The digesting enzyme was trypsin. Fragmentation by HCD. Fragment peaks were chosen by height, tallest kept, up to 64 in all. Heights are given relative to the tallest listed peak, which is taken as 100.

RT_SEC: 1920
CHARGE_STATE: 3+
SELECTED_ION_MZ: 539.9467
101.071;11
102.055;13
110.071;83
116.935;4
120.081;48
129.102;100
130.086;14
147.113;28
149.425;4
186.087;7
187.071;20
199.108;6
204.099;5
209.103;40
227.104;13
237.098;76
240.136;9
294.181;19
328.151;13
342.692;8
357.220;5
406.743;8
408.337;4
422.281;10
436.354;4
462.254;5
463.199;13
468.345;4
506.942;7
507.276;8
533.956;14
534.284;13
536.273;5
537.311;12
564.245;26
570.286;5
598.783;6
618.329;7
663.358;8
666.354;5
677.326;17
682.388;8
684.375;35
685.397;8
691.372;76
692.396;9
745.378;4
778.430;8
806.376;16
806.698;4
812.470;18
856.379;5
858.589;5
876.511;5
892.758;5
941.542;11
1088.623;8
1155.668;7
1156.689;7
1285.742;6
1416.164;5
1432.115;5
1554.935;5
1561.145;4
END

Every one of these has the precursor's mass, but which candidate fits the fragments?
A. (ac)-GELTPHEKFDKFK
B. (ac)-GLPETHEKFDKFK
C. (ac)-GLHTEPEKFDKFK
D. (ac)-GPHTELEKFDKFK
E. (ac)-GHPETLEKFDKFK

E
Compare the matched b and y ions: 11 for A, 11 for B, 11 for C, 12 for D and 15 for E.

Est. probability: 99%
Assignments:
E immonium 102.06
H immonium 110.07
F immonium 120.08
y1-H2O+ 129.10
y1-NH3+ 130.09
y1+ 147.11
int PE-CO 199.11
a2+ 209.10
int PE 227.10
b2+ 237.10
y2+ 294.18
int PET 328.15
y5++ 342.69
y6++ 406.74
y3+ 422.28
y7-H2O++ 462.25
b4+ 463.20
y12+++ 506.94
y12+++ M+1 507.28
precursor-H2O+++ 533.96
precursor-NH3+++ 534.28
y4+ 537.31
b5+ 564.25
b10++ 598.78
y5-H2O+ 666.35
b6+ 677.33
y5+ 684.38
y11++ 691.37
b7+ 806.38
y6+ 812.47
y9+ 1155.67